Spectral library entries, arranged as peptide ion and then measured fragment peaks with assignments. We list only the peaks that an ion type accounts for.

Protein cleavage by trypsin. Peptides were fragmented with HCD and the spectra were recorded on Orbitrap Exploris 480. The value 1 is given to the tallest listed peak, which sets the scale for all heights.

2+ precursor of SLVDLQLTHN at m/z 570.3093
110.072=0.076 = Imm-H
173.129=1.000 = a2
201.124=0.607 = b2
215.103=0.053 = int(VD)
239.115=0.067 = int(TH)
270.121=0.262 = y2
300.193=0.044 = b3
357.178=0.052 = int(DLQ)
371.169=0.167 = y3
415.220=0.049 = b4
466.243=0.120 = y4-H2O
484.253=0.141 = y4
594.302=0.155 = y5-H2O
595.281=0.067 = y5-NH3
612.312=0.090 = y5
725.397=0.154 = y6
840.424=0.378 = y7
939.493=0.270 = y8
Probability correct: 99%